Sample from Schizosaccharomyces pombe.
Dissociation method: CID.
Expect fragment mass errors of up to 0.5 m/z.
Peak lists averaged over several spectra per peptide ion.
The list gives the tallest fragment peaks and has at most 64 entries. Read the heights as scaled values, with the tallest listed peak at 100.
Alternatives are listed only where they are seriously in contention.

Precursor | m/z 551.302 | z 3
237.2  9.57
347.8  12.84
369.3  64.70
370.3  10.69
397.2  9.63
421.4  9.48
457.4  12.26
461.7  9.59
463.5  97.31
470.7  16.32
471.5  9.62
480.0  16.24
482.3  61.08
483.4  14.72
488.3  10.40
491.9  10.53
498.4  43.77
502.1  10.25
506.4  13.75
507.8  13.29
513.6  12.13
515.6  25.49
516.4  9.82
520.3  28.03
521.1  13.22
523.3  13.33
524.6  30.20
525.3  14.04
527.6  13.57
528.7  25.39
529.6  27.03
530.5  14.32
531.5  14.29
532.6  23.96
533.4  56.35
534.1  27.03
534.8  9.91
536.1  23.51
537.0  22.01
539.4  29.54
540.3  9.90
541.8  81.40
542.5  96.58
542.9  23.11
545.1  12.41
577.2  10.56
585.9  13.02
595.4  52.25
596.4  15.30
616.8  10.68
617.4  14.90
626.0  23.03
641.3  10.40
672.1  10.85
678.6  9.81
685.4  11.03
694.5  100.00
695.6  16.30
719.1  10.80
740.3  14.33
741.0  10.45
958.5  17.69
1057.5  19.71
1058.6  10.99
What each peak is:
- 369.3: y3 +GHR
- 482.3: y4 +I
- 595.4: y5 +I
- 694.5: y6 +V
- 347.8: y6^2
- 397.2: y7^2 +V
- 626.0: y11^2
- 463.5: y12^3 +H
- 958.5: b8
- 480.0: b8^2
- 1057.5: b9 +V
- 585.9: b10^2 +I
- 421.4: b7-H2O^2
- 520.3: b9-H2O^2
- 237.2: a2
- 370.3: y3+i
- 483.4: y4+i
- 596.4: y5+i
- 695.6: y6+i
- 1058.6: b9+i
Call: TYHQVETVVIIGHR
How sure: high, 99%
Mods: none | Chemical formula: C74H118N22O21 | Calculated mass: 1650.8842 Da | Intensity explained: 40% | Source protein: Transcriptional activator protein rdp1 (rdp1, O13862) | Location: 160-173 | Protein's organism: Schizosaccharomyces pombe